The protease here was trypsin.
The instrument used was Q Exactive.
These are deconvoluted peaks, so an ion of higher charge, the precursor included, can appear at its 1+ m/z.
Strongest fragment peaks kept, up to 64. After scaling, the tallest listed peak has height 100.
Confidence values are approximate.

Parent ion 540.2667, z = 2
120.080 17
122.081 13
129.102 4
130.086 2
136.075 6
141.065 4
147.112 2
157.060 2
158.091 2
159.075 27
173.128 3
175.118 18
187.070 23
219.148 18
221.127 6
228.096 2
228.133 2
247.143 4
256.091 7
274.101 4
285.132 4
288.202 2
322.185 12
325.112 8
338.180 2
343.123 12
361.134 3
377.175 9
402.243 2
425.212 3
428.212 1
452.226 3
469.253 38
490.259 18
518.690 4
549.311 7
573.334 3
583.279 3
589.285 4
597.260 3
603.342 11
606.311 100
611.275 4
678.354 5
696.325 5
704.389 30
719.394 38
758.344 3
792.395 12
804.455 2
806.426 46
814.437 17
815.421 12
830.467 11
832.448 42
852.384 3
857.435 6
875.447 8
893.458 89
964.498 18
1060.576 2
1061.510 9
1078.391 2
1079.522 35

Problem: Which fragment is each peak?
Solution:
* 175.118 = y(1) +R
* 322.185 = y(2) +F
* 469.253 = y(3) +F
* 606.311 = y(4) +H
* 719.394 = y(5) +L
* 806.426 = y(6) +S
* 893.458 = y(7) +S
* 964.498 = y(8) +A
* 187.070 = b(2) +DA
* 274.101 = b(3) +S
* 361.134 = b(4) +S
* 611.275 = b(6) +LH
* 758.344 = b(7) +F
* 158.091 = y(1)-NH3
* 452.226 = y(3)-NH3
* 589.285 = y(4)-NH3
* 875.447 = y(7)-H2O
* 256.091 = b(3)-H2O
* 343.123 = b(4)-H2O
* 159.075 = a(2)
* 583.279 = a(6)
* 1079.522 = p
* 285.132 = int(HF)
* 338.180 = int(SLH)
* 425.212 = int(SSLH)
* 120.080 = imm(F)

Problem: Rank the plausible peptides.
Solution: DASSLHFFR
Confidence: confident, 99%

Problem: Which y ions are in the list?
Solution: y1, y2, y3, y4, y5, y6, y7 and y8.

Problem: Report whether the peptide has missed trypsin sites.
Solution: None were missed.